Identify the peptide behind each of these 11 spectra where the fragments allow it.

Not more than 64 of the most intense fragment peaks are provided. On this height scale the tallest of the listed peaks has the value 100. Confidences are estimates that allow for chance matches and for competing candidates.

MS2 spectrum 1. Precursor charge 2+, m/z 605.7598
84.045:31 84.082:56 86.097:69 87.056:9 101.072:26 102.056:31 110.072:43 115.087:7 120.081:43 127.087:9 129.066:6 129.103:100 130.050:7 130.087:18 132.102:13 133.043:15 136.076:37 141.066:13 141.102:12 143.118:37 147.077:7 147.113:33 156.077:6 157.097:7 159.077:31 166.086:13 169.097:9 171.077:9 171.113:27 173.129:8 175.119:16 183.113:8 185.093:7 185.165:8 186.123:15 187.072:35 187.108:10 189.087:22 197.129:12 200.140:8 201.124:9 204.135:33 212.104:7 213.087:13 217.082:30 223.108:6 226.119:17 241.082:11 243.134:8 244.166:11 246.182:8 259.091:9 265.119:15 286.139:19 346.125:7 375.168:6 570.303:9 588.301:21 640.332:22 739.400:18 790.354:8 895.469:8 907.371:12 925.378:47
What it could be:
1. VADPDHDHTGF, 0.25
2. anything else, 0.75
Assigned peaks: 166.086 = y_1, 223.108 = y_2, 925.378 = y_8, 171.113 = b_2, 286.139 = b_3, 907.371 = y_8-H2O, 143.118 = a_2, 110.072 = imm H, 120.081 = imm F

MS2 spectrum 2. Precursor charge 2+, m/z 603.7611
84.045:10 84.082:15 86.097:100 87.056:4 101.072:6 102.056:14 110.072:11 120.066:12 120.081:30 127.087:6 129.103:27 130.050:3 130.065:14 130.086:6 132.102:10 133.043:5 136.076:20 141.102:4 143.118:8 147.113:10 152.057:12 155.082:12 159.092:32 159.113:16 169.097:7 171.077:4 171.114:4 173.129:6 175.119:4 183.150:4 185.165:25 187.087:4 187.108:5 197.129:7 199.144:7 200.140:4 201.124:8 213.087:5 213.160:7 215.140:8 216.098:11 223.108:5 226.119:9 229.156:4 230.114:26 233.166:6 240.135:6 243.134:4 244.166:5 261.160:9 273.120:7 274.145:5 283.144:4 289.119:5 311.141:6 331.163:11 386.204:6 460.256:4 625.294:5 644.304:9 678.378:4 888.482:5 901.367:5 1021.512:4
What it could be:
1. TPEEESIDWT, 0.30
2. anything else, 0.70
Assigned peaks: 120.066 = y_1, 901.367 = b_8, 102.056 = y_1-H2O, 171.114 = a_2, 84.045 = imm E-H2O, 86.097 = imm L/I, 159.092 = imm W

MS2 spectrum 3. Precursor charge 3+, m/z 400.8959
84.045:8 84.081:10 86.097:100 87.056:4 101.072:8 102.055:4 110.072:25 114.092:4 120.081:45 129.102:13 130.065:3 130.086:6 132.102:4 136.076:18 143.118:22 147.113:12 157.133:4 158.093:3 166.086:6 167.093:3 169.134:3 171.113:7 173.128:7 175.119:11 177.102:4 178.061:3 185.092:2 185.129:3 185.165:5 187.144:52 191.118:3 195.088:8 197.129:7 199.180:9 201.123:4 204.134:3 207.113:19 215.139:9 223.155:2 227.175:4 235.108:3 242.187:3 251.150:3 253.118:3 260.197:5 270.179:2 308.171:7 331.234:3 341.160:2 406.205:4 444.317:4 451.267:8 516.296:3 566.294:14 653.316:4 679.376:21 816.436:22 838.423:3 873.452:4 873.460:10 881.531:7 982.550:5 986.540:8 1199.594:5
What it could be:
1. TLLGHLDYIR, 0.99
Intensity explained: 60% | Organism: Mus musculus
Assigned peaks: 175.119 = y_1, 451.267 = y_3, 566.294 = y_4, 679.376 = y_5, 816.436 = y_6, 873.460 = y_7, 986.540 = y_8, 215.139 = b_2, 158.093 = y_1-NH3, 197.129 = b_2-H2O, 187.144 = a_2, 143.118 = int LG-CO, 167.093 = int GH-CO, 171.113 = int LG, 195.088 = int GH, 199.180 = int LL-CO, 223.155 = int HL-CO, 227.175 = int LL, 251.150 = int HL, 308.171 = int LGH, 86.097 = imm L/I, 110.072 = imm H, 136.076 = imm Y

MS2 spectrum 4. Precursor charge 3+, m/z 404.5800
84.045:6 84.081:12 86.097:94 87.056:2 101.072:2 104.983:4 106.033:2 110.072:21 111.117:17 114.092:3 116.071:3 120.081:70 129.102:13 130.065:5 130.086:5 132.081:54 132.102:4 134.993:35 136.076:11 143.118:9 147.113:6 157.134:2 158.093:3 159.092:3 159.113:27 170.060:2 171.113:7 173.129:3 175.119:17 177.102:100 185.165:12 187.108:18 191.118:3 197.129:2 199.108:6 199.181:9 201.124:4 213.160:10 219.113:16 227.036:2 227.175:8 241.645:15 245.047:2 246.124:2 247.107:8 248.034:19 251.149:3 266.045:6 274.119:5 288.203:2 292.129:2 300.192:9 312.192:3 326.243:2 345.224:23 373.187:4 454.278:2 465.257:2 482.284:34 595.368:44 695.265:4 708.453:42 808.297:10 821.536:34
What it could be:
1. (cam)-FSVLLLHGIR, 0.70
2. anything else, 0.30
Assigned peaks: 175.119 = y_1, 288.203 = y_2, 345.224 = y_3, 482.284 = y_4, 241.645 = y_4²⁺, 595.368 = y_5, 708.453 = y_6, 821.536 = y_7, 292.129 = b_2, 158.093 = y_1-NH3, 465.257 = y_4-NH3, 274.119 = b_2-H2O, 373.187 = b_3-H2O, 177.102 = a_1, 143.118 = int GI-CO, 159.113 = int SV-CO, 171.113 = int GI, 185.165 = int VL-CO, 187.108 = int SV, 199.181 = int LL-CO, 213.160 = int VL, 227.175 = int LL, 251.149 = int LH, 300.192 = int SVL, 326.243 = int VLL, 86.097 = imm L/I, 110.072 = imm H, 120.081 = imm F

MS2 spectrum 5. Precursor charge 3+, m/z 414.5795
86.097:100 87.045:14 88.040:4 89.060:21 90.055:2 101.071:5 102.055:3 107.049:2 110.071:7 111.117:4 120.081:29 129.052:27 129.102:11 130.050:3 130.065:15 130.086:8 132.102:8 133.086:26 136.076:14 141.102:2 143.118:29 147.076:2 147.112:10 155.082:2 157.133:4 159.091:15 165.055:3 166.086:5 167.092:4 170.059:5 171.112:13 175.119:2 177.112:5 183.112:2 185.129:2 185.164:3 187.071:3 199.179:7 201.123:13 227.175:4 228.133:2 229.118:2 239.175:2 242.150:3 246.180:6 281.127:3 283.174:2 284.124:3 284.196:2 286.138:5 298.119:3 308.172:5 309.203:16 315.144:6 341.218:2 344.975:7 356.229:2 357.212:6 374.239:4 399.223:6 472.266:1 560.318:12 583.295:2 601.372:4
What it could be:
1. AVLGLDLWQVK, 0.95
Intensity explained: 44% | Organism: Mus musculus
Assigned peaks: 147.112 = y_1, 246.180 = y_2, 374.239 = y_3, 560.318 = y_4, 171.112 = b_2, 284.196 = b_3, 341.218 = b_4, 129.102 = y_1-H2O, 130.086 = y_1-NH3, 356.229 = y_3-H2O, 357.212 = y_3-NH3, 143.118 = a_2, 286.138 = int GLD, 399.223 = int LGLD, 86.097 = imm L/I, 88.040 = imm D, 101.071 = imm Q, 159.091 = imm W

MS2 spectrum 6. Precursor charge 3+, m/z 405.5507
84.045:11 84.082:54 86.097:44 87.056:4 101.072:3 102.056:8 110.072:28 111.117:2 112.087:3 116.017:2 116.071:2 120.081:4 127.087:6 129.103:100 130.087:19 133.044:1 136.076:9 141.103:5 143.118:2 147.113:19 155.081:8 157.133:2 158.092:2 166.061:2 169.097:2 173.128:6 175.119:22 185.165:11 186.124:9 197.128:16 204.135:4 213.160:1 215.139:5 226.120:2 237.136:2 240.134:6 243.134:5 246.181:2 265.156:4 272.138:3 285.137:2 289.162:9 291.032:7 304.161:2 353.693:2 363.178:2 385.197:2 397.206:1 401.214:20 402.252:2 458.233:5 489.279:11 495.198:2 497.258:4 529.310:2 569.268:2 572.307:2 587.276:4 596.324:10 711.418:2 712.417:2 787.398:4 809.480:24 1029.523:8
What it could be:
1. GKLEEQ(deam)KPER, 0.95
Intensity explained: 36% | Organism: Mus musculus
Assigned peaks: 175.119 = y_1, 304.161 = y_2, 401.214 = y_3, 529.310 = y_4, 265.156 = y_4²⁺, 787.398 = y_6, 1029.523 = y_8, 186.124 = b_2, 158.092 = y_1-NH3, 385.197 = y_6-H2O²⁺, 169.097 = b_2-NH3, 141.103 = b_3-H2O²⁺, 84.045 = imm E-H2O, 84.082 = imm K-NH3, 86.097 = imm L/I, 102.056 = imm E, 112.087 = imm R-NH3

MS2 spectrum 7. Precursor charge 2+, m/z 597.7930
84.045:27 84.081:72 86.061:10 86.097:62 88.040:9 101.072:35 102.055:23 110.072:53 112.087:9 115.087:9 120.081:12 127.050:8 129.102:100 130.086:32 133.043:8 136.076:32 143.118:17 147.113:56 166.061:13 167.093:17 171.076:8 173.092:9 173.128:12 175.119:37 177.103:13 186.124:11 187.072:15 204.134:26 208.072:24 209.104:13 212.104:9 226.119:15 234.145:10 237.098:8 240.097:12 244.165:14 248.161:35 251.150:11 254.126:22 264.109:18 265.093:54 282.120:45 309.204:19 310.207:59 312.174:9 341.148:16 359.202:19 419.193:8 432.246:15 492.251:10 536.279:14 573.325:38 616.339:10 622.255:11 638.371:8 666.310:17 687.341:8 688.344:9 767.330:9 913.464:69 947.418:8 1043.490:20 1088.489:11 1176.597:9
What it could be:
1. (cam)-SHPQDPIDTK, 0.60
2. SH(cam)PQDPIDTK, 0.15
3. anything else, 0.25
Assigned peaks, assuming the first: 147.113 = y_1, 248.161 = y_2, 573.325 = y_5, 913.464 = y_8, 282.120 = b_2, 622.255 = b_5, 947.418 = b_8, 129.102 = y_1-H2O, 130.086 = y_1-NH3, 264.109 = b_2-H2O, 254.126 = a_2, 341.148 = int PQD, 666.310 = int PQDPID, 84.045 = imm Q-NH3, 84.081 = imm K-NH3, 86.097 = imm L/I, 88.040 = imm D, 101.072 = imm Q, 110.072 = imm H

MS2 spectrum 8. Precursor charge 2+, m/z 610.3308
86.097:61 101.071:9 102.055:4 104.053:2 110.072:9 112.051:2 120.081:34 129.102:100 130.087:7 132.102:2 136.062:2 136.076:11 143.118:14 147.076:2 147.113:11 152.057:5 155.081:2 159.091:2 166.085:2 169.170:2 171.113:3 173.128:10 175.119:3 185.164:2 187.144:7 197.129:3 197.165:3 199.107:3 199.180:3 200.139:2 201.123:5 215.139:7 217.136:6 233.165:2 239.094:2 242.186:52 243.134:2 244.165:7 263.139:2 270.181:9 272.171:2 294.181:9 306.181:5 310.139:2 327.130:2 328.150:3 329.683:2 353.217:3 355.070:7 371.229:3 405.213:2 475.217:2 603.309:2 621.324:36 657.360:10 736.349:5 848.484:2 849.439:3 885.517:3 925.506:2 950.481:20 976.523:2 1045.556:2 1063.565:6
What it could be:
1. (cam)-VLTIDPTEFK, 0.90
Intensity explained: 73% | Organism: Mus musculus
Assigned peaks: 147.113 = y_1, 294.181 = y_2, 621.324 = y_5, 736.349 = y_6, 849.439 = y_7, 950.481 = y_8, 1063.565 = y_9, 270.181 = b_2, 371.229 = b_3, 130.087 = y_1-NH3, 405.213 = y_3-H2O, 603.309 = y_5-H2O, 1045.556 = y_9-H2O, 353.217 = b_3-H2O, 129.102 = a_1, 242.186 = a_2, 171.113 = int PT-CO, 187.144 = int LT-CO, 197.129 = int LT-H2O, 199.107 = int PT, 215.139 = int LT, 310.139 = int PTE-H2O, 328.150 = int PTE, 475.217 = int PTEF, 86.097 = imm L/I, 102.055 = imm E, 120.081 = imm F

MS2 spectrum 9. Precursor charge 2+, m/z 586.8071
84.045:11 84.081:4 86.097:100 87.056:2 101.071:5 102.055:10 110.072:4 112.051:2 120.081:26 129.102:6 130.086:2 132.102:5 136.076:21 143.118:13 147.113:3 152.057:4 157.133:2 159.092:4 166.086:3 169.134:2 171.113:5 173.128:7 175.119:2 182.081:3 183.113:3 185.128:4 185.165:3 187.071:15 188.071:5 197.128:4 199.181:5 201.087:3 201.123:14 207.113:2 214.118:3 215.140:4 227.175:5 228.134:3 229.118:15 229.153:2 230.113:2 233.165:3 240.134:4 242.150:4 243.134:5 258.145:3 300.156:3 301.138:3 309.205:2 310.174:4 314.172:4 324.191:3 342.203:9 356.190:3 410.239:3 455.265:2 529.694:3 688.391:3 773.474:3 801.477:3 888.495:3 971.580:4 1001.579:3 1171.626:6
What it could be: no confident match

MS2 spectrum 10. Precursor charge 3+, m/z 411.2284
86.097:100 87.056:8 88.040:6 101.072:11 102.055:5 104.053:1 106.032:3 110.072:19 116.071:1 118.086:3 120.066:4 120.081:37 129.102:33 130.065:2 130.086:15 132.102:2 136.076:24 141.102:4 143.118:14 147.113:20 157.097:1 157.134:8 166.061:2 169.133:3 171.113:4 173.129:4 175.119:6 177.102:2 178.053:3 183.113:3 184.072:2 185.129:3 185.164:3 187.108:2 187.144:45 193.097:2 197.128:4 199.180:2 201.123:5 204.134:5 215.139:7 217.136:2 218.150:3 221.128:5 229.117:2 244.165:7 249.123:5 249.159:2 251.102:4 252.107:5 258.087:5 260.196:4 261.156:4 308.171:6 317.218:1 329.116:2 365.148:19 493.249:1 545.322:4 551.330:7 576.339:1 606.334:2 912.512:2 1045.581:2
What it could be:
1. KDMEQLVALGK, 0.35
2. anything else, 0.65
Assigned peaks: 147.113 = y_1, 204.134 = y_2, 317.218 = y_3, 244.165 = y_5²⁺, 129.102 = y_1-H2O, 130.086 = y_1-NH3, 187.108 = y_2-NH3, 86.097 = imm L/I, 88.040 = imm D, 101.072 = imm Q, 102.055 = imm E, 104.053 = imm M

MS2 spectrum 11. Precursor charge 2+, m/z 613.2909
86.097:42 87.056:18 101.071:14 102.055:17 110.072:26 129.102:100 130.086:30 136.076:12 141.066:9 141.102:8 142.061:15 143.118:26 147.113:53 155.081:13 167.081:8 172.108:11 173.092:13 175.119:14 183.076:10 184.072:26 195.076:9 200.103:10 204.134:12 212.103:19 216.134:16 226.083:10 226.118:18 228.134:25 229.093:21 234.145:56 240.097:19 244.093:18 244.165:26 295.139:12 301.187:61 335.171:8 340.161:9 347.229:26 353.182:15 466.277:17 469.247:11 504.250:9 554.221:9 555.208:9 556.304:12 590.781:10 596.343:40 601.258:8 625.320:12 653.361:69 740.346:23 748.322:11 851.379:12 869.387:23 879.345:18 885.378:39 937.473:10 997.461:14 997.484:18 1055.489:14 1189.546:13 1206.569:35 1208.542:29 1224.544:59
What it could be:
1. (cam)-GNKEDYDLSK, 0.70
2. anything else, 0.30
Assigned peaks: 147.113 = y_1, 234.145 = y_2, 347.229 = y_3, 625.320 = y_5, 740.346 = y_6, 869.387 = y_7, 997.484 = y_8, 229.093 = b_2, 601.258 = b_5, 879.345 = b_7, 129.102 = y_1-H2O, 130.086 = y_1-NH3, 216.134 = y_2-H2O, 851.379 = y_7-H2O, 340.161 = b_3-NH3, 87.056 = a_1, 86.097 = imm L/I, 102.055 = imm E, 136.076 = imm Y

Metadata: Sample organism: Mus musculus. Proteins were subjected to digestion with trypsin. Instrument for these spectra: timsTOF. Fragment m/z values are singly charged equivalents where a charge could be assigned, and as recorded otherwise.